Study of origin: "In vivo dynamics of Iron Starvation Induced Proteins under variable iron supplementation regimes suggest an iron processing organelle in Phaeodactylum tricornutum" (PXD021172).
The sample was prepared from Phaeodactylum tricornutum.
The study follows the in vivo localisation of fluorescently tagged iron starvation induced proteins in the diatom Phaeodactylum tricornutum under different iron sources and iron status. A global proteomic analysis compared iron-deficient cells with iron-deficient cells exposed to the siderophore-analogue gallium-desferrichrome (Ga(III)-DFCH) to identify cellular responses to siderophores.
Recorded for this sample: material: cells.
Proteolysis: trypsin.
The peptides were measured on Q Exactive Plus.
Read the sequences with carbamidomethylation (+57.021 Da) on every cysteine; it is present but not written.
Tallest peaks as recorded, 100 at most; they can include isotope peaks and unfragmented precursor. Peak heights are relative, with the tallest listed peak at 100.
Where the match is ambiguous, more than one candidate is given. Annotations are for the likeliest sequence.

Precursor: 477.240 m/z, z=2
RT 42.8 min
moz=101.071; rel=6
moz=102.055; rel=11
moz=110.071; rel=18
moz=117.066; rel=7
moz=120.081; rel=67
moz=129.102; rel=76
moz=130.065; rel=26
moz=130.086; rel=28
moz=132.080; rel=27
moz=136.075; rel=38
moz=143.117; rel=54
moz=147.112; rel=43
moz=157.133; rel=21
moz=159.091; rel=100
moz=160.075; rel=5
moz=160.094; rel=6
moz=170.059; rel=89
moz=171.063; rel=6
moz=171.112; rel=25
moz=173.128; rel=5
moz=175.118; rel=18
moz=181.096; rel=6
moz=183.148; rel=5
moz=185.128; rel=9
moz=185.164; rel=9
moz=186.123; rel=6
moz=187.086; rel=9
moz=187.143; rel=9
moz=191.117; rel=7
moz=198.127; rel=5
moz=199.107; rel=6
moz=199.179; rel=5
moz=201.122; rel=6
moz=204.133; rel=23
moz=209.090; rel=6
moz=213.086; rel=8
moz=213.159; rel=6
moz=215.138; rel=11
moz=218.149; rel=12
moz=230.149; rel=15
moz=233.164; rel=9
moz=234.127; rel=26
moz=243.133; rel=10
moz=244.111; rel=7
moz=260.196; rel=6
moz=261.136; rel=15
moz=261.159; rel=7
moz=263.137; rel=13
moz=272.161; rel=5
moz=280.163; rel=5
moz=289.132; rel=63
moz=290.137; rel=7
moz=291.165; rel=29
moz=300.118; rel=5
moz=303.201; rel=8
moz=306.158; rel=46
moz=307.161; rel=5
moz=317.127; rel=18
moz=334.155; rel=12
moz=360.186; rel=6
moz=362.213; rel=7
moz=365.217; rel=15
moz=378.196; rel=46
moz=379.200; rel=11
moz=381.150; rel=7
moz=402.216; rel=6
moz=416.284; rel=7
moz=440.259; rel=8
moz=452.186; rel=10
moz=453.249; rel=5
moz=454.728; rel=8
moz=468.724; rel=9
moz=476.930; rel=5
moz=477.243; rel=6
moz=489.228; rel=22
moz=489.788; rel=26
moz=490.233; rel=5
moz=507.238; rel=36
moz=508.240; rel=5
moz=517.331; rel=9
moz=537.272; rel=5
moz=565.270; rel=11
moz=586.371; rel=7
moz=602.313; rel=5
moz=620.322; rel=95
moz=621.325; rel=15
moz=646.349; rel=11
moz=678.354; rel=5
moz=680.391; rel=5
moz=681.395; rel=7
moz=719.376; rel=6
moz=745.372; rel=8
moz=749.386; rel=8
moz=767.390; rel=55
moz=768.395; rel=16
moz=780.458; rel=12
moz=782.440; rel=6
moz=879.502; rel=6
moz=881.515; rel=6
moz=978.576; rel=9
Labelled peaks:
  147.11 y1
  204.13 y2
  291.17 y3
  378.20 y4
  507.24 y5
  620.32 y6
  767.39 y7
  334.16 b2
  129.10 y1-H2O
  130.09 y1-NH3
  186.12 y2-H2O
  360.19 y4-H2O
  489.23 y5-H2O
  602.31 y6-H2O
  749.39 y7-H2O
  306.16 a2
  468.72 parent-NH3^2+
  102.06 immonium E
  120.08 immonium F
  159.09 immonium W
  160.09 immonium W isotope
  307.16 a2 isotope
  379.20 y4 isotope
  490.23 y5-H2O isotope
  508.24 y5 isotope
  621.33 y6 isotope
  768.40 y7 isotope
Best candidate: WFLESSGK
Reliability: almost certain, 99%
Modifications: none
Chemical formula: C45H64N10O13
Calculated monoisotopic mass: 952.4654 Da
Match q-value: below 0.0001
Source protein: Biotin carboxylase (ACC2, B7GEB5)
Taxon: Phaeodactylum tricornutum
Observed mass: 952.465 Da
Order taken from the database: none